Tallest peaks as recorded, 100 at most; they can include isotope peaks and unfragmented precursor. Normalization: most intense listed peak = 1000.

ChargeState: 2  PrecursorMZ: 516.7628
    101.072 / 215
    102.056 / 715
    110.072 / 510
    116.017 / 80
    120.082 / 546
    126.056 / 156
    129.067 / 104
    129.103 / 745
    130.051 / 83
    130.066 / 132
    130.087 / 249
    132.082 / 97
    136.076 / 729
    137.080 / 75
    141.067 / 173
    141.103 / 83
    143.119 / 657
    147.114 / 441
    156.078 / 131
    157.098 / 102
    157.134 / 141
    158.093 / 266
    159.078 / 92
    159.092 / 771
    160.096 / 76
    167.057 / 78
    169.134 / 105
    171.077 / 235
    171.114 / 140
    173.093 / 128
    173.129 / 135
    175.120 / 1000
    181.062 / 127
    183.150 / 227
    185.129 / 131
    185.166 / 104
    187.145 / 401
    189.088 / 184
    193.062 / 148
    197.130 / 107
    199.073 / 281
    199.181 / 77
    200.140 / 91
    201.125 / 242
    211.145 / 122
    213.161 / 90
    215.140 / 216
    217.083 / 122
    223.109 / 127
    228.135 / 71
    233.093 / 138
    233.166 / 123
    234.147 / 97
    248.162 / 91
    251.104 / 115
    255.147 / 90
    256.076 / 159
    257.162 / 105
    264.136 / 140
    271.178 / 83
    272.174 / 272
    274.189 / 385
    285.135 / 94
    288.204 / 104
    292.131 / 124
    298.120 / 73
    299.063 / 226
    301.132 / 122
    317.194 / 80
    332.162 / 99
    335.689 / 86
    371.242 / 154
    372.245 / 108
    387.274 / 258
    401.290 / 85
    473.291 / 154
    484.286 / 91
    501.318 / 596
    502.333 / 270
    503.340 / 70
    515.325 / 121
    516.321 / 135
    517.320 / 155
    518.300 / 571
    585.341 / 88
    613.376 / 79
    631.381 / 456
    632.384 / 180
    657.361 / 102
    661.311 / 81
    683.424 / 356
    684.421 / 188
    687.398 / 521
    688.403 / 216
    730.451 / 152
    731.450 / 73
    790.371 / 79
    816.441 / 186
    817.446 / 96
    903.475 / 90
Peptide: ESEWNIVR (confidence 99%)
Modifications: none
Formula: C45H69N13O15
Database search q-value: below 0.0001
Observed mass: 1031.511 Da
Order not shown by the fragments: none
Explained peaks:
y1: 175.120
imm W: 159.092
a1: 102.056
y4: 501.318
y5: 687.398
y2: 274.189
b2-H2O: 199.073
y1-NH3: 158.093
y3: 387.274
y5 isotope: 688.403
y6: 816.441
a2: 189.088
b2: 217.083
y2-NH3: 257.162
y6 isotope: 817.446
y4-NH3: 484.286
y7: 903.475
y5-NH3++: 335.689
imm W isotope: 160.096

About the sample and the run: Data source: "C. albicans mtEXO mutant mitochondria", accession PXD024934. organism=Candida albicans. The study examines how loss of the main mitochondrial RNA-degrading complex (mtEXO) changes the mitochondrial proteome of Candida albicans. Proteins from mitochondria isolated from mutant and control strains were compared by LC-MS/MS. Sample details: material: isolated mitochondria; extract: FASP trypsin digest. Protein digestion was performed with trypsin. Fragment spectra were generated by HCD and measured on LTQ Orbitrap Elite.